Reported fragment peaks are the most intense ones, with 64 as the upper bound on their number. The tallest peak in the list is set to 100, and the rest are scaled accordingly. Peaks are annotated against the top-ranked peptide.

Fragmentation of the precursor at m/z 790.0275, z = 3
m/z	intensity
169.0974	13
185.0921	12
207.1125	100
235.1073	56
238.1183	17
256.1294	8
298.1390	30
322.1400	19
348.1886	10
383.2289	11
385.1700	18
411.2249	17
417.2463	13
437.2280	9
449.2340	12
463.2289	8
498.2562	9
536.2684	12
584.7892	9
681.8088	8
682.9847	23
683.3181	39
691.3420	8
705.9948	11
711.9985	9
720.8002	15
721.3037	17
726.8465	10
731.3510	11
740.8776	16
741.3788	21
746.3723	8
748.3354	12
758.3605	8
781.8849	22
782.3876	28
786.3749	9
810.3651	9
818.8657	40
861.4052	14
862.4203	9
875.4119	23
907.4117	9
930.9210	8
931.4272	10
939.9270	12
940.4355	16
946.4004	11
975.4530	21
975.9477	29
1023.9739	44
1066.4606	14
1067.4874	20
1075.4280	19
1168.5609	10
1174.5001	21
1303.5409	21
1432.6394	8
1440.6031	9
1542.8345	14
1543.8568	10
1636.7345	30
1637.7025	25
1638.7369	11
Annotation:
- y3, 348.19
- y4, 449.23
- y5, 536.27
- y7, 786.37
- y8, 946.40
- y9, 1075.43
- y10, 1174.50
- y11, 1303.54
- y12, 1440.60
- y12 2+, 720.80
- y14, 1636.73
- y14 2+, 818.87
- y15 2+, 875.41
- y16 2+, 939.93
- y17 2+, 975.45
- y18 2+, 1023.97
- y18 3+, 682.98
- y19 2+, 1067.49
- y19 3+, 712.00
- b2, 235.11
- b3, 322.14
- y7-NH3 2+, 385.17
- y14-NH3 2+, 810.37
- y16-H2O 2+, 930.92
- y16-NH3 2+, 931.43
- a2, 207.11
- int. PA, 169.10
- int. SP, 185.09
- int. SPA-H2O, 238.12
- int. SPA, 256.13
- int. PAE, 298.14
- int. PAEI, 411.22
- int. PVHE, 463.23
- int. PVHEVE, 691.34
- y18 3+ iso1, 683.32
- y12 2+ iso1, 721.30
- y16 2+ iso1, 940.44
- y17 2+ iso1, 975.95
Best match: SFSPAEIPVHEVEC[Carbamidomethyl]SYSTSNK
Confidence: 99%
Modified residues: carbamidomethylation on C14; Molecular formula: C102H154N26O37S; Backbone bonds with an ion: 15 of 20; Protein match: Integrin alpha-L (ITGAL, P20701); Neutral mass: 2367.061 Da; Order not shown by the fragments: S1-F2, P8-V9, S15-Y16, S19-K21

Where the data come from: Species sampled: Homo sapiens. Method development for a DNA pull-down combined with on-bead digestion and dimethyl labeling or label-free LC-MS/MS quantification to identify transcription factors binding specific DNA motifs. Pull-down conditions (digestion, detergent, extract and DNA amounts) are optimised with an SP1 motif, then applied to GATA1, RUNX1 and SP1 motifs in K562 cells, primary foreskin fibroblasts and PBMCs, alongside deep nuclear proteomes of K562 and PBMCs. Sample details: material: peripheral blood mononuclear cell nuclear extract; treatment: none (nuclear proteome); extract: nuclear extract, FASP digest; method: label-free, SAX fractionation; fraction: SAX pH 6. For these spectra the fragmentation method was HCD.